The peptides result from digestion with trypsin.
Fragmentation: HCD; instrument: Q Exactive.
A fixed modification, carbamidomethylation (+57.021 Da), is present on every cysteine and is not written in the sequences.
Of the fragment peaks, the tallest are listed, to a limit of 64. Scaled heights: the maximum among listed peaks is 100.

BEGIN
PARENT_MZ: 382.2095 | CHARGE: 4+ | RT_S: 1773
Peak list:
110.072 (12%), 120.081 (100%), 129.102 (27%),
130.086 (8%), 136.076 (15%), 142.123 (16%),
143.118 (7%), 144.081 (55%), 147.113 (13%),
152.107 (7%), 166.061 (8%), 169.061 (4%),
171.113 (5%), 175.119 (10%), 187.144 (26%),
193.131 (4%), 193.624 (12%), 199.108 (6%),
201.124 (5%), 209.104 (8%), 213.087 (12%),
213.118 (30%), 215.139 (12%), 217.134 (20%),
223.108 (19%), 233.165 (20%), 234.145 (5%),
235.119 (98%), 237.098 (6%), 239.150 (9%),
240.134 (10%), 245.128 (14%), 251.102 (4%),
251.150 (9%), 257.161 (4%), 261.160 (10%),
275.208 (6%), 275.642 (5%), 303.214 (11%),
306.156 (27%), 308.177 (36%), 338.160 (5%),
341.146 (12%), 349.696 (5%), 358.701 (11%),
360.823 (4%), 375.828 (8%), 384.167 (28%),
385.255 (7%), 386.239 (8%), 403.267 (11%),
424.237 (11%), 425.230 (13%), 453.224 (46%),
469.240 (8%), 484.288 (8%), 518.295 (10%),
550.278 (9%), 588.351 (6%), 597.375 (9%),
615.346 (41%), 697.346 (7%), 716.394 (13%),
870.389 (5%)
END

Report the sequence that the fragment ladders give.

The precursor sits at m/z 382.2095 with charge 4+, so the neutral mass is 1524.809 Da.

Reading the y ions from the C-terminus, with water plus a proton (19.018) as the start:
y1 147.113: +128.095 = K
y2 275.208: +128.095 = K
y3 403.267: +128.059 = Q
y4 518.295: +115.028 = D
y5 615.346: +97.051 = P
y6 716.394: +101.048 = T
Mass difference, last y ion to MH+: 809.42 = unidentified residues

The b series is read from the N-terminus and starts from a proton (1.007):
b2 235.119: +234.112 = a gap (could be A + Y, or F + S, or H + P, in either order)
b3 306.156: +71.037 = A
b4 453.224: +147.068 = F
b5 550.278: +97.054 = P
b6 697.346: +147.068 = F

From b 697.346, y 716.394 and the neutral mass: 113.08 = L/I

So far the sequence reads <234.112>AFPFLTPDQKK, with masses in place of the unread parts. L is written for L/I.

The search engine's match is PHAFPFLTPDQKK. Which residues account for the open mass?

- PH: calculated 234.112, observed 234.112
The peptide's calculated mass is 1524.809 Da.

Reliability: 99%
Labelled peaks: y1+ 147.113; y2+ 275.208; y3+ 403.267; y4+ 518.295; y5+ 615.346; y5++ 308.177; y6+ 716.394; y6++ 358.701; b2+ 235.119; b3+ 306.156; b4+ 453.224; b5+ 550.278; b5++ 275.642; b6+ 697.346; y1-H2O+ 129.102; y1-NH3+ 130.086; y3-H2O+ 385.255; y3-NH3+ 386.239; y3-NH3++ 193.624; y6-H2O++ 349.696; a4+ 425.230; TP-CO internal 171.113; LT-CO internal 187.144; TP internal 199.108; HA internal 209.104; PD internal 213.087; LT internal 215.139; FP-CO internal 217.134; FL-CO internal 233.165; FP internal 245.128; QK internal 257.161; FL internal 261.160; PDQ internal 341.146; PDQK internal 469.240; H immonium 110.072; F immonium 120.081